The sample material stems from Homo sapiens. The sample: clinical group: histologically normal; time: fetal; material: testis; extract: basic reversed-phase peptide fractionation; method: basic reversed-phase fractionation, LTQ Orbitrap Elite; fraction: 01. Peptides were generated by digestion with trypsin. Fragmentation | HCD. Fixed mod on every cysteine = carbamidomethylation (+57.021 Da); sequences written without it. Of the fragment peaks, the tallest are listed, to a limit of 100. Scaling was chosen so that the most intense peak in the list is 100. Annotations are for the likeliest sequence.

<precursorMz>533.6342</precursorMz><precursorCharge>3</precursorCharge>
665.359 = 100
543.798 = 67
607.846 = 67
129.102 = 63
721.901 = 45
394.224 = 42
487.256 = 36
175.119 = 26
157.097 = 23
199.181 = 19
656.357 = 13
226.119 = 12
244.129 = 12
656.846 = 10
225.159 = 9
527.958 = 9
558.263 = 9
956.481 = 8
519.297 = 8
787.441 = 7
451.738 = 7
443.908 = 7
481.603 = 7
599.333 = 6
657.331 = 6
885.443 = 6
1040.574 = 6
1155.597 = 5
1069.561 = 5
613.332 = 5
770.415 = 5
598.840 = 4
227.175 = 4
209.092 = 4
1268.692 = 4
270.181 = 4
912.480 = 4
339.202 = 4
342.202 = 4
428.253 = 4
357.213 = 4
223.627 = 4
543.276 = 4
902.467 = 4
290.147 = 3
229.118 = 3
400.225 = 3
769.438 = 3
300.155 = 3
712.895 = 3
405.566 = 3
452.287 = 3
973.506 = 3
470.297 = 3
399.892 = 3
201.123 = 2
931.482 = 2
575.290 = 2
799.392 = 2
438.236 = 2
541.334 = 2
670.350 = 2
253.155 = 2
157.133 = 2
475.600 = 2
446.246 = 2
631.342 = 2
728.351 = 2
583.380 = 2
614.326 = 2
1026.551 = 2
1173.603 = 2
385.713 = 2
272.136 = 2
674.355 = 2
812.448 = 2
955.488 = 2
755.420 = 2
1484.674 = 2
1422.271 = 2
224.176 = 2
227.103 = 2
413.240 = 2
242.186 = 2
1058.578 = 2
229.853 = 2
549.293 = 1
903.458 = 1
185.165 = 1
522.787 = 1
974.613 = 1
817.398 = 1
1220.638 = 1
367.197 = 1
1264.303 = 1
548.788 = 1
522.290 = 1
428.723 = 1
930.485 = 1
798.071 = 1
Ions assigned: 175.12 -> y_1, 290.15 -> y_2, 446.25 -> y_3, 223.63 -> y_3(2+), 575.29 -> y_4, 674.36 -> y_5, 787.44 -> y_6, 394.22 -> y_6(2+), 902.47 -> y_7, 451.74 -> y_7(2+), 973.51 -> y_8, 487.26 -> y_8(2+), 543.80 -> y_9(2+), 607.85 -> y_10(2+), 405.57 -> y_10(3+), 665.36 -> y_11(2+), 443.91 -> y_11(3+), 721.90 -> y_12(2+), 481.60 -> y_12(3+), 157.10 -> b_1, 270.18 -> b_2, 812.45 -> b_7, 712.90 -> b_12(2+), 272.14 -> y_2-H2O, 558.26 -> y_4-NH3, 657.33 -> y_5-NH3, 769.44 -> y_6-H2O, 770.42 -> y_6-NH3, 385.71 -> y_6-NH3(2+), 885.44 -> y_7-NH3, 955.49 -> y_8-H2O, 956.48 -> y_8-NH3, 1069.56 -> y_9-NH3, 598.84 -> y_10-H2O(2+), 599.33 -> y_10-NH3(2+), 656.85 -> y_11-NH3(2+), 367.20 -> b_3-H2O, 129.10 -> a_1, 242.19 -> a_2, 357.21 -> a_3, 527.96 -> parent-NH3(3+), 201.12 -> int. LD-CO, 229.12 -> int. LD, 244.13 -> int. DK, 300.16 -> int. LAD, 342.20 -> int. LVE, 413.24 -> int. LADL, 428.25 -> int. DKLA, 470.30 -> int. LDKL
Candidates, best first:
1. (+43.01)-LLDKLADLVERDR, probability 99%
Elemental formula: C68H119N21O23
Precursor error: +1.2 ppm
Explained intensity: 80%
Protein match: Retinal dehydrogenase 2 (ALDH1A2, O94788)
Organism: Homo sapiens
Precursor neutral mass: 1597.881 Da
Residues the ladder does not order: none